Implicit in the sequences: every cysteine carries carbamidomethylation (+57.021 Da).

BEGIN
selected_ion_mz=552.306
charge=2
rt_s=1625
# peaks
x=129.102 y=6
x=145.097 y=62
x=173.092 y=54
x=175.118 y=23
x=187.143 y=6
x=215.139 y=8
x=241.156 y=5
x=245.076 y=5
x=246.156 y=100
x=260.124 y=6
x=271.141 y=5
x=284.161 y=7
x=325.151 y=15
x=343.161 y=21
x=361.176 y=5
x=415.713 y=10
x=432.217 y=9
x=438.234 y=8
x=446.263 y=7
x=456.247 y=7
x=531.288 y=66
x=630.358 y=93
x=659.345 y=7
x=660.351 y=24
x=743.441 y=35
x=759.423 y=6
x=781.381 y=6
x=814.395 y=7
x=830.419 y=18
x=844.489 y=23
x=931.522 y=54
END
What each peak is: y2 246.156, y6 630.358, y5 531.288, a2 145.097, y9 931.522, b2 173.092, y1 175.118, y8 844.489, b4-18 343.161, y4 432.217, int(TL) 215.139, b5-18 456.247, b3 260.124, int(TL-28) 187.143, b4 361.176
Call: TASTLVVADAR (0.99)
Modifications: none
Theoretical neutral mass: 1102.5982 Da
Intensity explained: 76%
Bond coverage: 8 of 10
Taxon: Canis lupus
Precursor neutral mass: 1102.597 Da
Order taken from the database: T1-A2, A8-D9

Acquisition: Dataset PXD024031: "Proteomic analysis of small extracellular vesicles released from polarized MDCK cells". The sample originates from Canis lupus familiaris. Sample conditions: strain: MDCK; material: small extracellular vesicles (100,000 g pellet) from conditioned medium; medium: culture medium without fetal bovine serum. Protein cleavage by trypsin. Measured on Q Exactive.